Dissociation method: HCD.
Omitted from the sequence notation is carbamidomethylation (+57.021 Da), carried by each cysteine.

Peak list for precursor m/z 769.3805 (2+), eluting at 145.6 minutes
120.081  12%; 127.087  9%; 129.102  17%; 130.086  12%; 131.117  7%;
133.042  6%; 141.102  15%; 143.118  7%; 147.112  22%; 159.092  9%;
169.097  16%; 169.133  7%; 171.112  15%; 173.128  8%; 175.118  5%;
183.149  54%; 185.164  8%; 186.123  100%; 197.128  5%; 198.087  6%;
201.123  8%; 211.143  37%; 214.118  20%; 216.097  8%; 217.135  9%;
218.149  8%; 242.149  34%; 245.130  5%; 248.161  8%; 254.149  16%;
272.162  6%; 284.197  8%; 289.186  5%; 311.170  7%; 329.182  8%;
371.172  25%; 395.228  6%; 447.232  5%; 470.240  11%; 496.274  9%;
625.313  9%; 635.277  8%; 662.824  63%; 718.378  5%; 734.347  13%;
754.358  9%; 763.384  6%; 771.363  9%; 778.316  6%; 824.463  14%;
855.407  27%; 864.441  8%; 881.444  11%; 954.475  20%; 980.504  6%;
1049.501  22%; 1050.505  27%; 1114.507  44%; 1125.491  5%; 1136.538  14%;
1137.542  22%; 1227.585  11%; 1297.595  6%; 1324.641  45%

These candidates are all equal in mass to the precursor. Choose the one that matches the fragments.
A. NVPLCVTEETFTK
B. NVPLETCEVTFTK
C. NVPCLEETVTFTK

The answer is NVPLCVTEETFTK, option A. Per candidate, the matched b and y ions number 14 for A, 10 for B and 10 for C.

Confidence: 99%
Marked peaks:
  120.081 imm F
  129.102 y1-H2O
  130.086 y1-NH3
  133.042 imm C(cam)
  147.112 y1
  169.133 internal VP-CO
  173.128 internal VT-CO
  183.149 internal PL-CO
  186.123 a2
  197.128 internal VP
  201.123 internal VT
  211.143 internal PL
  214.118 b2
  248.161 y2
  311.170 b3
  371.172 internal PLC
  395.228 y3
  470.240 internal VPLC
  496.274 y4
  625.313 y5
  662.824 y11 2+
  754.358 y6
  855.407 y7
  954.475 y8
  1114.507 y9
  1227.585 y10
  1324.641 y11
Another precursor seems to contribute: ASLQSPFEQTNWK (2+, m/z 768.38): b3 272.162, y3 447.232, y8 1049.501, y9 1136.538